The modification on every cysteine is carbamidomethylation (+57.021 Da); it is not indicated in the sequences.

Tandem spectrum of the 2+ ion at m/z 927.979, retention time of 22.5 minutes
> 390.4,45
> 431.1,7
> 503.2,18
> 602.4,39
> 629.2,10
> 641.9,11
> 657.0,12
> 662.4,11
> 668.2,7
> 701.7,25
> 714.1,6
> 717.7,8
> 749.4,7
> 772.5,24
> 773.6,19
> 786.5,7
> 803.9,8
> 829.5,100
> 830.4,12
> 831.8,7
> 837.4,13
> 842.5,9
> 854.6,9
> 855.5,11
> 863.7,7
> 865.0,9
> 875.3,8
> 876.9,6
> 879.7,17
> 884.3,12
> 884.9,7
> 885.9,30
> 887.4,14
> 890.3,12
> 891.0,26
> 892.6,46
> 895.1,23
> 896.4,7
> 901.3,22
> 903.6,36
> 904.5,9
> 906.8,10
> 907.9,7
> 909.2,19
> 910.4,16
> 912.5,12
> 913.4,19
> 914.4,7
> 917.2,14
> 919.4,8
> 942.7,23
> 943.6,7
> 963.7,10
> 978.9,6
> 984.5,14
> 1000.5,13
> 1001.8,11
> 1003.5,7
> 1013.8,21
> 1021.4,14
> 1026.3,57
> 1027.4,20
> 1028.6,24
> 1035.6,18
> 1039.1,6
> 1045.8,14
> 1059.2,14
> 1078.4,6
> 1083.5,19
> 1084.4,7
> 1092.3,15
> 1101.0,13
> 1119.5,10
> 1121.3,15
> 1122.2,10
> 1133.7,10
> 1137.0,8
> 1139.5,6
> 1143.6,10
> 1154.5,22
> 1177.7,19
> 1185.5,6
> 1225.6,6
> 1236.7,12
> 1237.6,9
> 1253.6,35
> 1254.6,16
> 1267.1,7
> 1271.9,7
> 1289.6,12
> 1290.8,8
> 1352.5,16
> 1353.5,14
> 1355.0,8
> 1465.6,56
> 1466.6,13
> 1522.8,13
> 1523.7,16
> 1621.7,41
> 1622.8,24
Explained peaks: 829.5 y9, 1026.3 b9, 1465.6 b14, 390.4 y4, 1621.7 b16, 602.4 y6, 1253.6 b12, 701.7 y7, 1622.8 b16 13C, 772.5 y8, 942.7 y10, 1154.5 b11, 1013.8 y11, 1027.4 b9 13C, 1083.5 b10, 913.4 b8, 503.2 y5, 1352.5 b13, 1254.6 b12 13C, 1353.5 b13 13C, 1522.8 b15, 1466.6 b14 13C, 830.4 y9 13C, 1289.6 y13, 842.5 b7, 1290.8 y13 13C, 896.4 b8-NH3, 1271.9 y13-H2O, 914.4 b8 13C, 1084.4 b10 13C, 943.6 y10 13C, 1225.6 a12
Sequence: DAYSEFEALGAVVIGVSK
Chance of being right: 99%
Other possibilities: none in contention
Modified residues: none; Elemental formula: C84H131N19O28; Share of listed intensity explained: 47%; Backbone bonds with an ion: 11 of 17; Protein match: thioredoxin-dependent peroxiredoxin (bcp, A0AAC9QU84)

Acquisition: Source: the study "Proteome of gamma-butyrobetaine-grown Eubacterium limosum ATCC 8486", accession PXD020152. The sample originates from Eubacterium limosum. The sample: strain: ATCC 8486; genome: CP019962.1; material: cells; treatment: gamma-butyrobetaine as growth substrate; dose: 50 mM; medium: defined anaerobic low salt medium. Enzyme used for proteolysis: trypsin. Data acquired on Orbitrap Fusion. The fragment scans are low resolution (about ±0.5 m/z).